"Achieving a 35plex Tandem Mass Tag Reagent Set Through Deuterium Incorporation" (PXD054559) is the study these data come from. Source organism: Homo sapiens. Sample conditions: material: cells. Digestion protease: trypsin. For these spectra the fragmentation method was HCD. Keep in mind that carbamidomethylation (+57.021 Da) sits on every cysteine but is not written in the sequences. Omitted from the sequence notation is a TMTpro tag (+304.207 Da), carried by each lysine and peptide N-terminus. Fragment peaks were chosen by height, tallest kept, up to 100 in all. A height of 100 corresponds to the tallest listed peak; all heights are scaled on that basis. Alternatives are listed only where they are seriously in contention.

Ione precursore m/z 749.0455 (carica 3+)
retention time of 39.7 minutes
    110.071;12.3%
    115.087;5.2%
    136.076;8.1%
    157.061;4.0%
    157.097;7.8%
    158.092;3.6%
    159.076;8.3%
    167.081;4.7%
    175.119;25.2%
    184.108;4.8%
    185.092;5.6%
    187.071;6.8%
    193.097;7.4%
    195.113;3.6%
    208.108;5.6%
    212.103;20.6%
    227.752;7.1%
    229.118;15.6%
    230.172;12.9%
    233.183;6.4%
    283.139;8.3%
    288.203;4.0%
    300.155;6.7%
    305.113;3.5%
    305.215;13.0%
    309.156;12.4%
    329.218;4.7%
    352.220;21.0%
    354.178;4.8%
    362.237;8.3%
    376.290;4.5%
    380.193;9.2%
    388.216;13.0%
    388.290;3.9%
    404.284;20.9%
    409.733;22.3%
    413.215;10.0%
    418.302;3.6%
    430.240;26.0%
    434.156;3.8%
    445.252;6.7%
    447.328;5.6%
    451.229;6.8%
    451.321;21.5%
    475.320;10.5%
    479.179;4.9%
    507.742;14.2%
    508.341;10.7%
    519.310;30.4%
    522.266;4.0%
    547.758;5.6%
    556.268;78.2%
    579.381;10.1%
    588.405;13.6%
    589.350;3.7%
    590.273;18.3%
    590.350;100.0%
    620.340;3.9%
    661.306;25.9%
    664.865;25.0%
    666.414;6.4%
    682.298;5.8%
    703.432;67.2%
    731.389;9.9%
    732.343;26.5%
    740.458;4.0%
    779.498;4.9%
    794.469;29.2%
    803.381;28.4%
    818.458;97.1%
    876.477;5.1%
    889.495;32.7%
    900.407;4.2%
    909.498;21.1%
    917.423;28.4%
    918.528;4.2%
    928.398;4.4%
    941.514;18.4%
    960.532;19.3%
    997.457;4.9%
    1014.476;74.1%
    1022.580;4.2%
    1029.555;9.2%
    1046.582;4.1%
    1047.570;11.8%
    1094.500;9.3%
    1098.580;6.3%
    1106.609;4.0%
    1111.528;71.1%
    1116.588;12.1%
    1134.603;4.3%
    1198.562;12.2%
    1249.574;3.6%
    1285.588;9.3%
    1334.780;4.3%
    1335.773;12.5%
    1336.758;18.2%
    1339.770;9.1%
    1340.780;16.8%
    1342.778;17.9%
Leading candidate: VDALDAASSPPNAAACPSAR 99%
Formula: C87[13C]7H154N26[15N]2O33S | Monoisotopic mass: 2244.1129 Da | Error: +0.8 ppm | Bonds covered: 17 of 19 | From protein: Probable RNA/DNA demethylase ALKBH6 (ALKBH6, Q3KRA9) | Position in protein: 189-208 | Neutral mass: 2244.115 Da
Explained peaks: 590.350 b3 | 818.458 b5 | 556.268 y11^2 | 1014.476 y10 | 1111.528 y11 | 703.432 b4 | 889.495 b6 | 519.310 b2 | 917.423 y9 | 803.381 y8 | 732.343 y7 | 430.240 y4 | 661.306 y6 | 175.119 y1 | 404.284 b1 | 212.103 int(PN) | 960.532 b7 | 590.273 y5 | 229.118 int(LD) | 507.742 y10^2 | 305.215 cleaved tag | 309.156 int(PPN) | 1198.562 y12 | 1116.588 b9-H2O | 1047.570 b8 | 413.215 y4-NH3 | 1094.500 y11-NH3 | 1285.588 y13 | 1029.555 b8-H2O | 380.193 int(PPNA) | 159.076 int(AS) | 283.139 int(PNA) | 157.097 int(SP-CO) | 187.071 int(DA) | 451.229 int(PPNAA) | 300.155 int(DAL) | 547.758 y11-NH3^2 | 185.092 int(SP) | 997.457 y10-NH3 | 354.178 int(PNAA) | 184.108 int(PN-CO) | 167.081 int(SP-H2O) | 376.290 a1 | 1134.603 b9 | 900.407 y9-NH3 | 522.266 int(PPNAAA) | 195.113 int(PP) | 158.092 y1-NH3